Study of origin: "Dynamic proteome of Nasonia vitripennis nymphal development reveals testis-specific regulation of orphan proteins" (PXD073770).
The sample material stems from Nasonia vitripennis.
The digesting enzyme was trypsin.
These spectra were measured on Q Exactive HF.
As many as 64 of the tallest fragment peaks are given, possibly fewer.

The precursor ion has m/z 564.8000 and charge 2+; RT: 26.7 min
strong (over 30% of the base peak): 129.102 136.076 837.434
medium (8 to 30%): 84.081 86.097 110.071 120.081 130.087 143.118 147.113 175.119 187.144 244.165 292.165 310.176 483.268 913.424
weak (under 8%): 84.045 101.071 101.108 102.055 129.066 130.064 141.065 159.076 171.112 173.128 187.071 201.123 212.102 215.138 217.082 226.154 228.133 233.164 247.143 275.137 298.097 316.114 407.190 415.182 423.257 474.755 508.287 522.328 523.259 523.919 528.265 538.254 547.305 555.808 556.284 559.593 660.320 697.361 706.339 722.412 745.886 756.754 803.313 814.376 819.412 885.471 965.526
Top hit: YKDAEVLYK
Confidence: almost certain, 99%
PTMs: none | Calculated monoisotopic mass: 1127.5863 Da | Matched intensity: 61% | Residues whose order the peaks leave open: A4-E5
Fragment matches: immonium E-H2O 84.045 | immonium K-NH3 84.081 | immonium L/I 86.097 | immonium K 101.108 | immonium E 102.055 | y1-H2O 129.102 | y1-NH3 130.087 | immonium Y 136.076 | y1 147.113 | b2-NH3 275.137 | b2 292.165 | y2 310.176 | internal-DAE 316.114 | b3 407.190 | internal-DAEV 415.182 | y3 423.257 | y8-NH3^2+ 474.755 | y8^2+ 483.268 | y4 522.328 | precursor-NH3^2+ 556.284 | b6 706.339 | y6 722.412 | y7 837.434 | y8 965.526